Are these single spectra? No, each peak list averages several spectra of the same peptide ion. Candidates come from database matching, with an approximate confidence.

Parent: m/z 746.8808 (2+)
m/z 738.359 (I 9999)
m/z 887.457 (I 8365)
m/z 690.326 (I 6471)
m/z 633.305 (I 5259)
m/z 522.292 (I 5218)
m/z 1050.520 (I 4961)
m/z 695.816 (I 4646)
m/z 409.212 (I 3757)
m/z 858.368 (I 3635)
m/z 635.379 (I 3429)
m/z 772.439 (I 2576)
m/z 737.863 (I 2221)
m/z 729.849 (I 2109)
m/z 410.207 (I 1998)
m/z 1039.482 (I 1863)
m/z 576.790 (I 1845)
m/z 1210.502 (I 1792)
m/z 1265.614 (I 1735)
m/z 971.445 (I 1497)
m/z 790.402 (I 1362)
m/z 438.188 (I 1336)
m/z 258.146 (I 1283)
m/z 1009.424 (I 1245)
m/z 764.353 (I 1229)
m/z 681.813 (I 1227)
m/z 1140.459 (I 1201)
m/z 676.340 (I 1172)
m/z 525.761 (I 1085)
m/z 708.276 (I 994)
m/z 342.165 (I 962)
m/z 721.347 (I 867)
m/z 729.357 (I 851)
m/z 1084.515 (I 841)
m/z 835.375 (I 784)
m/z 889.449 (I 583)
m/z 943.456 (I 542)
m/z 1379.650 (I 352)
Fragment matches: precursor-NH3++ 738.359, y7 887.457, y11++ 690.326, y10++ 633.305, y4 522.292, y8 1050.520, y3 409.212, b7 858.368, y5 635.379, y6 772.439, precursor-H2O++ 737.863, y10 1265.614, b8 971.445, y11-NH3++ 681.813, y8++ 525.761, b3 342.165, b9 1084.515, a8 943.456, y11 1379.650
Putative IDs:
#1 LNNTYDHLLFSR: 0.99
Theoretical neutral mass: 1491.7470 Da
Explained intensity: 70%
From protein: 15-cis-phytoene desaturase, chloroplastic/chromoplastic (PDS1, P49086)
Position in protein: 406-417

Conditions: The sample was sourced from Zea mays. Fragmentation technique: CID.